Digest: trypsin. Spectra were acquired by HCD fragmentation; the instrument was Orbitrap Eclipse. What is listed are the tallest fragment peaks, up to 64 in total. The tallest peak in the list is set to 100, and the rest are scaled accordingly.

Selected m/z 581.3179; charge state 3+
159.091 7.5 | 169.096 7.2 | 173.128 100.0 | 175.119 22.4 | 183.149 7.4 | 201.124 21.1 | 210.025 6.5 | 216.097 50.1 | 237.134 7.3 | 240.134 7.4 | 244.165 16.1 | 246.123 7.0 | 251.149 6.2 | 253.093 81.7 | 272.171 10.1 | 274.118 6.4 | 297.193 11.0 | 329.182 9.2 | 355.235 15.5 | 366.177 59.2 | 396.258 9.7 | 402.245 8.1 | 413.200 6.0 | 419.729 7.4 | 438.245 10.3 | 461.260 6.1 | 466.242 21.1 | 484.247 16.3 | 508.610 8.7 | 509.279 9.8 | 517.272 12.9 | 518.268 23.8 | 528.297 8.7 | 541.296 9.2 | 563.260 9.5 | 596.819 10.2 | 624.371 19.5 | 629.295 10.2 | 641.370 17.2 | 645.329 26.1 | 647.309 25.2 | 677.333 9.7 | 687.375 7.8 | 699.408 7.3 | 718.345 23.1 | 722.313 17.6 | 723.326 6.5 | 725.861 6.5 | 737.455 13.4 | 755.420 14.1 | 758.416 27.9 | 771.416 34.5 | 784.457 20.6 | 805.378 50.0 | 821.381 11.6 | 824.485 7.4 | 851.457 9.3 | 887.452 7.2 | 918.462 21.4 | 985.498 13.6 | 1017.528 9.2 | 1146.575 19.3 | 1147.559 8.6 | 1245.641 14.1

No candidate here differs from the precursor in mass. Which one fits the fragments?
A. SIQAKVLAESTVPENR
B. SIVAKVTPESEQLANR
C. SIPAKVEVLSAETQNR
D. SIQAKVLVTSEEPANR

Candidate C: SIPAKVEVLSAETQNR. b and y ions that find a matching peak: 4 for A, 3 for B, 13 for C and 4 for D.

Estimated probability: 0.99
Assigned peaks: 173.128 = a(2) | 175.119 = y(1) | 201.124 = b(2) | 297.193 = PAK internal | 396.258 = PAKV internal | 518.268 = y(4) | 624.371 = PAKVEV internal | 629.295 = y(5)-H2O | 647.309 = y(5) | 687.375 = y(12)^2 | 718.345 = y(6) | 771.416 = y(14)^2 | 805.378 = y(7) | 824.485 = b(8) | 918.462 = y(8) | 1017.528 = y(9) | 1146.575 = y(10) | 1245.641 = y(11)
Likely co-fragmented peptide: RNLGSINTELQDVQR [z=3] - 402.245 = y(3) | 517.272 = y(4) | 641.370 = b(6) | 645.329 = y(5) | 755.420 = b(7) | 758.416 = y(6) | 887.452 = y(7) | 985.498 = b(9)